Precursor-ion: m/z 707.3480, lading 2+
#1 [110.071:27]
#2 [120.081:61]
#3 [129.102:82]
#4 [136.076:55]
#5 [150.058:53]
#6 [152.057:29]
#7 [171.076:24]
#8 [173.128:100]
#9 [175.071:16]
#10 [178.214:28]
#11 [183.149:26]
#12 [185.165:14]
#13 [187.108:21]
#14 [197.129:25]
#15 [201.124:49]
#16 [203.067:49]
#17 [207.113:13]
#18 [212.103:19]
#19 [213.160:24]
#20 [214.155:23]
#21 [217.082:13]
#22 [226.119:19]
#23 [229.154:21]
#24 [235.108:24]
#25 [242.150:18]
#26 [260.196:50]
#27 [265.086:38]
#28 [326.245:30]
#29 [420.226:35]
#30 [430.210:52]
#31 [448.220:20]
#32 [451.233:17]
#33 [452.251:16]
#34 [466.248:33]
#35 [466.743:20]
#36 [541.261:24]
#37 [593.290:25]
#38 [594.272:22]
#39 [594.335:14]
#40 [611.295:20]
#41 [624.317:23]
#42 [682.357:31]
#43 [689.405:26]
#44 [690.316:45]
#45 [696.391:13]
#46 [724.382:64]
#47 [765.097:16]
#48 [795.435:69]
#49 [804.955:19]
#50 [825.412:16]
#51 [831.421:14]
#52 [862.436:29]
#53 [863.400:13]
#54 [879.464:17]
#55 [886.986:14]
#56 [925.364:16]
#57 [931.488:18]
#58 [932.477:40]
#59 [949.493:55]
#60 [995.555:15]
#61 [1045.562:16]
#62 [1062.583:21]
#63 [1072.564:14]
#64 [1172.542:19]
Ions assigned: [(150.058, "y1"), (265.086, "y2"), (690.316, "y7"), (1172.542, "y11"), (242.150, "b2"), (611.295, "b5"), (724.382, "b6"), (949.493, "b9"), (1062.583, "b10"), (593.290, "b5-18"), (594.272, "b5-17"), (931.488, "b9-18"), (932.477, "b9-17"), (466.248, "b9-18(2+)"), (466.743, "b9-17(2+)"), (1045.562, "b10-17"), (624.317, "b12-17(2+)"), (214.155, "a2"), (696.391, "a6"), (226.119, "int(PGA)"), (541.261, "int(PGAISD)"), (110.071, "H immonium")]
Likeliest peptide: QIMTHLPGAISDM (secure, 99%)
PTMs: none
Monoisotopic mass: 1412.6792 Da
Error: +1.6 ppm
Intensity explained: 34%
Backbone bonds with an ion: 7 of 12
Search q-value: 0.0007
Organism: Homo sapiens

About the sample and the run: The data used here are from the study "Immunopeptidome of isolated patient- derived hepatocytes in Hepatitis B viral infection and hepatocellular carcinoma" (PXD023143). The sample material stems from Homo sapiens. Sample details: extract: HLA-I bound peptides (immunoprecipitation). No enzymatic digestion preceded the measurement of these peptides. Acquisition details: instrument Orbitrap Fusion Lumos, fragmentation HCD.